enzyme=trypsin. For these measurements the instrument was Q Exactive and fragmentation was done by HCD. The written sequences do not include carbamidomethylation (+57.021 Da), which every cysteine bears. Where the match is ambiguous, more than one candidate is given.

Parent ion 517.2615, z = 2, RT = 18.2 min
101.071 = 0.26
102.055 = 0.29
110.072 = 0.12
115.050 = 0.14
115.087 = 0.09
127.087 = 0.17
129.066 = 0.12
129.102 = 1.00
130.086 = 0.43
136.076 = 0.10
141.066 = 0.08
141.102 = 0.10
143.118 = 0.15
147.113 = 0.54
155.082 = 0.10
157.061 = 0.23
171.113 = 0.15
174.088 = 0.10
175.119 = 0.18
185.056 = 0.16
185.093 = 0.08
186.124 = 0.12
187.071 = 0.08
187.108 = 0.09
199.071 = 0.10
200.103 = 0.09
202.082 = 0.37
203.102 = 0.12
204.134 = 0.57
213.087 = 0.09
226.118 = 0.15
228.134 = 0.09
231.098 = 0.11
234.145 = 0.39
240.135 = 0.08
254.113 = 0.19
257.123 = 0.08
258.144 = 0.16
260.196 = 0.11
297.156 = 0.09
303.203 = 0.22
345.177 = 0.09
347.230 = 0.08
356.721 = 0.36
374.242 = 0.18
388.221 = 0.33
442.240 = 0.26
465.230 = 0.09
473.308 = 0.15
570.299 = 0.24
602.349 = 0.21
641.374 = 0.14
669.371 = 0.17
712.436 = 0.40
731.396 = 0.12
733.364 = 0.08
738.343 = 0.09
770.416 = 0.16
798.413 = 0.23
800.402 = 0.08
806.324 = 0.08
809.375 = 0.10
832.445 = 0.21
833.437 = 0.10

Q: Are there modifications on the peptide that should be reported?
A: No modifications to list.

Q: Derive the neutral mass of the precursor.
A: Multiplying (m/z − 1.00728) by 2 gives a neutral mass of 1032.508 Da.

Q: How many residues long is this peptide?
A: Residue count: 10.

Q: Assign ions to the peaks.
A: 129.10 y(1)-H2O, 204.13 y(2), 147.11 y(1), 130.09 y(1)-NH3, 202.08 b(2), 102.06 immonium E, 303.20 y(3), 602.35 y(6), 832.45 y(8), 374.24 y(4), 185.06 b(2)-NH3, 473.31 y(5), 731.40 y(7), 186.12 y(2)-H2O, 174.09 a(2), 465.23 y(9)-NH3^2, 187.11 y(2)-NH3, 228.13 AVG internal

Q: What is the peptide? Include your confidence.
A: SNTEEVAVGK - 99%

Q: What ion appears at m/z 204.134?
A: The ion y(2) gives the peak at m/z 204.134; it corresponds to the last 2 residues (GK), charge 1+.

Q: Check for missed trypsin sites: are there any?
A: There are none.